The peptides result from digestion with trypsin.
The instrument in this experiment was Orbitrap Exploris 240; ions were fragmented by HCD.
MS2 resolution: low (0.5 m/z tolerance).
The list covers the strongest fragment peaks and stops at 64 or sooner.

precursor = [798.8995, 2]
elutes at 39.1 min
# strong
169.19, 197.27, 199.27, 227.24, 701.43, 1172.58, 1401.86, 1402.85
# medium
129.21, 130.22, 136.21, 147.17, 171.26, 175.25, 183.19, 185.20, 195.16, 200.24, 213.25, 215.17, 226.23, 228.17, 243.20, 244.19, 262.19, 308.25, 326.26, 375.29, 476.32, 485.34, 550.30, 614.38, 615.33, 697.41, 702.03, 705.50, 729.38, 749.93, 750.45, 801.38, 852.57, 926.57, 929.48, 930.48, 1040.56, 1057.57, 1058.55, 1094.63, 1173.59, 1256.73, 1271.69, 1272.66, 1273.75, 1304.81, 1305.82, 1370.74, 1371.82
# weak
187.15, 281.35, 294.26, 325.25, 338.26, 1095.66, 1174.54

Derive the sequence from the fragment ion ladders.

The precursor has m/z 798.8995 and charge 2+, which gives a neutral mass of 1595.784 Da.

y ions, from the C-terminus, starting at water plus a proton (19.018):
y1 175.25: +156.23 = R
y3 485.34: +310.09 = a gap that could be F + Y, or M(+15.99) + Y
y4 614.38: +129.04 = E
y5 729.38: +115.00 = D
y7 929.48: +200.10 = a gap that could be A + E, or C + P, or L/I + S, or T + V
y8 1057.57: +128.09 = K/Q
y9 1172.58: +115.01 = D
y10 1271.69: +99.11 = V
y11 1370.74: +99.05 = V
Remainder from the last y ion to MH+: 226.05 = a gap that could be E + P, or L/I + L/I

b series, N-terminal residue first, counted from a proton (1.007):
b2 227.24: +226.23 = a gap that could be E + P, or L/I + L/I
b3 326.26: +99.02 = V

What the steps support is {226.23}VVD(K/Q){200.10}DE{310.09}R; they leave the rest open.

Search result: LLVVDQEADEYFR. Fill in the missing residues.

The gap of 226.23 is LL, calculated 226.168.
The gap of 200.10 is EA, calculated 200.080.
The gap of 310.09 is YF, calculated 310.132.
Its calculated mass is 1595.783 Da, and the precursor gives 1595.784.

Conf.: almost certain
Peak assignments: y1 175.25, y3 485.34, y4 614.38, y5 729.38, y7 929.48, y8 1057.57, y9 1172.58, y10 1271.69, y11 1370.74, b2 227.24, b3 326.26, y8-NH3 1040.56, b3-H2O 308.25, b10-H2O 1094.63, a2 199.27, imm. Y 136.21, y4 iso1 615.33, y8 iso1 1058.55, y9 iso1 1173.59, y10 iso1 1272.66, y11 iso1 1371.82